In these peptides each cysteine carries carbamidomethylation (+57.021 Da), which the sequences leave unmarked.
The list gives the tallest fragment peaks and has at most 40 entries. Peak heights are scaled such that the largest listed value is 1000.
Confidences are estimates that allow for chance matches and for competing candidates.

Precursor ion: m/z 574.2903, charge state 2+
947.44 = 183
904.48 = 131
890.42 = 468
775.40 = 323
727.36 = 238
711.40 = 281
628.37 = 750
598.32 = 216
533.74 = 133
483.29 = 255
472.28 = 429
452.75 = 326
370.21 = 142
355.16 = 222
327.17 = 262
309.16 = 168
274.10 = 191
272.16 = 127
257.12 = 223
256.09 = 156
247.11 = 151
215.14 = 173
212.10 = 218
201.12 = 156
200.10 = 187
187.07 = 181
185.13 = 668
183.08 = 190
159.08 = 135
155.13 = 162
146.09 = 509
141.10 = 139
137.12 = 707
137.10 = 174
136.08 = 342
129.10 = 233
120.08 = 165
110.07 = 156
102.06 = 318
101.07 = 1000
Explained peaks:
- a1, 102.06
- a2, 159.08
- y1, 185.13
- b2, 187.07
- b3-H2O, 256.09
- y2, 272.16
- b3, 274.10
- b4-H2O, 355.16
- y4, 472.28
- y6, 628.37
- y7-CH4SO, 711.40
- y7, 775.40
Candidates:
#1 EGSVM[+15.9949]GVTVSR[+10.0083] [0.99]
Precursor mass error: +7.1 ppm
Matched intensity: 34%
Cleavages seen: 7 of 10
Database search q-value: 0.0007
Observed mass: 1146.566 Da

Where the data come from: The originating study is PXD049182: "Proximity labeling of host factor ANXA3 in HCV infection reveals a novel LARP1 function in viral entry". Conditions of this sample: organism: Homo sapiens; hepatitis C virus; strain: Huh7.5; material: cell lysate streptavidin pull-down; extract: biotinylated proteins, streptavidin enrichment, in-gel trypsin digest. Proteolysis was carried out with trypsin. MS2 spectra: HCD, acquired on Q Exactive.